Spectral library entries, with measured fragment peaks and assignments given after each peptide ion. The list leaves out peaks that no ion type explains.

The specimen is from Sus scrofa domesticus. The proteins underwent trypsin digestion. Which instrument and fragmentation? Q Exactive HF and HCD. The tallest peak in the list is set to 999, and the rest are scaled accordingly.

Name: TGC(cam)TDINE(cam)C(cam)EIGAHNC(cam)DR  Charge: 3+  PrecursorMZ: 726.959
> 1531.605, 103 y12
> 1417.552, 81 y11
> 1231.501, 179 y10
> 1071.465, 182 y9
> 942.425, 333 y8
> 930.887, 194 y15 2+
> 880.368, 191 y14 2+
> 829.336, 999 y7
> 822.847, 167 y13 2+
> 772.317, 209 y6
> 766.304, 307 y12 2+
> 758.299, 135 y12-NH3 2+ iso1
> 757.792, 99 y12-NH3 2+
> 709.289, 124 y11 2+
> 701.281, 434 y5
> 700.281, 50 y11-H2O 2+
> 616.752, 55 y10 2+ iso1
> 616.247, 55 y10 2+
> 590.190, 82 internal NE(cam)C(cam)E
> 564.220, 350 y4
> 535.180, 85 b5
> 450.177, 162 y3
> 434.136, 54 internal GC(cam)TD
> 415.173, 90 y7 2+
> 377.110, 158 internal C(cam)TD
> 359.102, 60 internal C(cam)TD-H2O
> 351.143, 75 y5 2+
> 319.107, 207 b3
> 301.115, 80 internal NE(cam)
> 291.113, 78 a3
> 290.081, 73 internal C(cam)E
> 273.119, 88 y2-NH3
> 272.070, 49 internal C(cam)E-H2O
> 262.086, 115 internal C(cam)T
> 234.091, 67 internal C(cam)T-CO
> 228.134, 61 internal IN
> 218.060, 96 internal GC(cam)
> 217.082, 69 internal TD
> 175.119, 245 y1
> 159.077, 262 b2
Posterior probability: 0.90